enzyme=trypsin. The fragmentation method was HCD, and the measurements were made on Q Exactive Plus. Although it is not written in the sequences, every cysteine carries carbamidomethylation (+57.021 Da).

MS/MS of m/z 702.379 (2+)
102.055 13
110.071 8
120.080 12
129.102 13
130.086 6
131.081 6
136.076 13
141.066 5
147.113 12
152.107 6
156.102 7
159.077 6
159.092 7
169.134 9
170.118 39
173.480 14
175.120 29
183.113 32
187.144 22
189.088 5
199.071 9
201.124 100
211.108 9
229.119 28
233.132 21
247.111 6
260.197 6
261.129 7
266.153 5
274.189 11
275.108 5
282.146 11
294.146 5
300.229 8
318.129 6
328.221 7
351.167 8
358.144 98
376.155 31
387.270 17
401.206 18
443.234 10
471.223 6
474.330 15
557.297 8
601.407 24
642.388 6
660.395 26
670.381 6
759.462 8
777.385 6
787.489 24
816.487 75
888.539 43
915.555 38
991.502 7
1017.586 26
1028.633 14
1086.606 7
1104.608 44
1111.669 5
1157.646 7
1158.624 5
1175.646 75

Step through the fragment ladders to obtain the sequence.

Converting the precursor at m/z 702.379 (2+) to neutral mass gives 1402.743 Da.

y series from the C-terminal end, starting value H2O + H+ (19.018):
y1 175.120: +156.102 = R
y2 274.189: +99.069 = V
y3 387.270: +113.081 = L/I
y 601.407: +214.137 = tentatively L/I + T, order unknown
y 787.489: +186.082 = W
y 888.539: +101.050 = T
y 1017.586: +129.047 = E
y 1104.608: +87.022 = S
y 1175.646: +71.038 = A
From the last y ion to the whole peptide (MH+): 228.10 = tentatively D + L/I, or E + V, or M + P, or N + N, order unknown

Sequence with mass gaps: [gap 228.10]ASETW[gap 214.137]LVR. Each L may be isoleucine.

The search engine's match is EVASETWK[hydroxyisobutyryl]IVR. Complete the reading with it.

EV weighs 228.111, for the gap of 228.10.
K[hydroxyisobutyryl] weighs 214.132, for the gap of 214.137.
The peptide's calculated mass is 1402.746 Da.

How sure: fairly high, 90%
Annotation: 175.120 (y1) | 274.189 (y2) | 387.270 (y3) | 601.407 (y4) | 787.489 (y5) | 888.539 (y6) | 1017.586 (y7) | 1104.608 (y8) | 1175.646 (y9) | 229.119 (b2) | 1086.606 (y8-H2O) | 1157.646 (y9-H2O) | 1158.624 (y9-NH3) | 211.108 (b2-H2O) | 282.146 (b3-H2O) | 102.055 (a1) | 201.124 (a2) | 131.081 (int AS-CO) | 141.066 (int AS-H2O) | 159.077 (int AS) | 318.129 (int SET) | 159.092 (W immonium)